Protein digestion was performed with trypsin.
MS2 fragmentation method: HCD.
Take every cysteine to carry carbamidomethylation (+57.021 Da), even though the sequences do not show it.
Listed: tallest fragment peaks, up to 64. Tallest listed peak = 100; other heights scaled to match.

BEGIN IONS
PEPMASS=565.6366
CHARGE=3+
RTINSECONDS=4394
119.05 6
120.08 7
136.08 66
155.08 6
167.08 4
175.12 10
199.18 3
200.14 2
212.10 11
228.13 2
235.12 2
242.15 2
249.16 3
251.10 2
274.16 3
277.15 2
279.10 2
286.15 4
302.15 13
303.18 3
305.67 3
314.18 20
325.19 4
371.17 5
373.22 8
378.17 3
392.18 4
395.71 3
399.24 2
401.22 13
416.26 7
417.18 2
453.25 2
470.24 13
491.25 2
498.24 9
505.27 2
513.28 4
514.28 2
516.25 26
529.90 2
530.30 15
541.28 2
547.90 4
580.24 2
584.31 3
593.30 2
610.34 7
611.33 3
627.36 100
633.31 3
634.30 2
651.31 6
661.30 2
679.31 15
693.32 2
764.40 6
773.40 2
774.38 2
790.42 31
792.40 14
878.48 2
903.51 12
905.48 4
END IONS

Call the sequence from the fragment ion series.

Precursor m/z 565.6366, charge 3+, neutral mass 1693.888 Da.

Reading from the C-terminal end, the y series starts at water plus a proton (19.018):
y1 175.12: +156.10 = R
y3 416.26: +241.14 = a gap, perhaps L/I + Q
y4 530.30: +114.04 = N
y5 627.36: +97.06 = P
y6 790.42: +163.06 = Y
y7 903.51: +113.09 = L/I
Interval from the last y ion to the full peptide (MH+): 791.39 = an unassigned stretch

The b series is read from the N-terminus and starts from a proton (1.007):
b2 155.08: +154.07 = a gap, perhaps G + P
b3 302.15: +147.07 = F
b4 401.22: +99.07 = V
b5 516.25: +115.03 = D
b6 679.31: +163.06 = Y
b7 792.40: +113.09 = L/I
b8 905.48: +113.08 = L/I

Sequence with mass gaps: [154.07]FVDYLLYPN[241.14]R. Each L may be isoleucine.

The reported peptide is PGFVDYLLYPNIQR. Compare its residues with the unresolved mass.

154.07: PG, 154.074 by calculation
241.14: IQ, 241.143 by calculation
Whole peptide: calculated 1693.883 Da, measured 1693.888.

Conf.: 98%
Ion assignments: 120.08 Imm-F, 136.08 Imm-Y, 155.08 b2, 175.12 y1, 200.14 NI-CO internal, 212.10 PN internal, 228.13 NI internal, 242.15 IQ internal, 249.16 YL-CO internal, 251.10 DY-CO internal, 274.16 a3, 277.15 YL internal, 279.10 DY internal, 286.15 y2-NH3, 302.15 b3, 305.67 y5-NH3²⁺, 314.18 y5²⁺, 325.19 PNI internal, 373.22 a4, 378.17 VDY internal, 392.18 DYL internal, 395.71 y6²⁺, 399.24 y3-NH3, 401.22 b4, 416.26 y3, 453.25 PNIQ internal, 498.24 b5-H2O, 505.27 DYLL internal, 513.28 y4-NH3, 514.28 y12³⁺, 516.25 b5, 530.30 y4, 610.34 y5-NH3, 627.36 y5, 651.31 a6, 661.30 b6-H2O, 679.31 b6, 764.40 a7, 773.40 y6-NH3, 774.38 b7-H2O, 790.42 y6, 792.40 b7, 903.51 y7, 905.48 b8